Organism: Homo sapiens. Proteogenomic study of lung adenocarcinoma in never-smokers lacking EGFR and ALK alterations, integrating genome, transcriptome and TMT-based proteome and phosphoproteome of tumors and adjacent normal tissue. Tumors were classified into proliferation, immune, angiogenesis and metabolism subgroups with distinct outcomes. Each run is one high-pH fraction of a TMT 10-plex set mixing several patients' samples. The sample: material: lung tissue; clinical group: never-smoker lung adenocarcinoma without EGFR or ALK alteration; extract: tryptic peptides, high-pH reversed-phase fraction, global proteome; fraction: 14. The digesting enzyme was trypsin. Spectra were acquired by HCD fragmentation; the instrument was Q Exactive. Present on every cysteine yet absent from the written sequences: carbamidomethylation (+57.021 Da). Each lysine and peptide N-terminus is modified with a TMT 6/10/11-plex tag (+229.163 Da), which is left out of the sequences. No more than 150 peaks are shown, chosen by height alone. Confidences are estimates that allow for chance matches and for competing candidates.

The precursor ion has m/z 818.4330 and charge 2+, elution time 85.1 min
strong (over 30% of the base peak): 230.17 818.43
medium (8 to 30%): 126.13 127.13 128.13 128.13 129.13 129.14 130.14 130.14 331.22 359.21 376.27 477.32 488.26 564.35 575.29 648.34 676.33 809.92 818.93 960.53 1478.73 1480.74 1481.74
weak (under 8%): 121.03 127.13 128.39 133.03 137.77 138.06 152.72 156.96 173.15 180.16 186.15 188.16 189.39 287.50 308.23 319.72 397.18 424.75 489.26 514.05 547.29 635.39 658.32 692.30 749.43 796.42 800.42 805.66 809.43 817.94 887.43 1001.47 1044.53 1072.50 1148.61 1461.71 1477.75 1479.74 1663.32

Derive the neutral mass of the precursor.
It is 1634.851 Da, since (m/z − 1.00728) × 2 gives that value.

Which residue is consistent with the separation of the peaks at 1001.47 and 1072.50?
The gap is 71.03, which matches alanine (A), residue mass 71.04.

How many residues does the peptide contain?
11 residues long.

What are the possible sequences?
EESTPNNASTK
Estimated probability: 0.99

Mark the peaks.
376.27 (y1); 477.32 (y2); 564.35 (y3); 635.39 (y4); 749.43 (y5); 960.53 (y7); 1148.61 (y9); 359.21 (b1); 488.26 (b2); 575.29 (b3); 676.33 (b4); 887.43 (b6); 1001.47 (b7); 1072.50 (b8); 658.32 (b4-H2O); 331.22 (a1); 547.29 (a3); 648.34 (a4); 809.43 (p-H2O++); 809.92 (p-NH3++); 818.43 (p++); 397.18 (int. PNNA); 230.17 (whole tag); 126.13 (reporter); 127.13 (reporter); 127.13 (reporter); 128.13 (reporter); 128.13 (reporter); 129.13 (reporter); 129.14 (reporter); 130.14 (reporter); 130.14 (reporter); 489.26 (b2 isotope); 818.93 (p++ isotope)

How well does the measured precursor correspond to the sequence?
The m/z should be 818.4331 in theory, so the error is -0.2 ppm.

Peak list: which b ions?
b1, b2, b3, b4, b6, b7 and b8.

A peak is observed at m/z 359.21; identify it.
The identity of the m/z 359.21 peak is b1: the first residue (E), charge 1+.

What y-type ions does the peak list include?
y1, y2, y3, y4, y5, y7 and y9.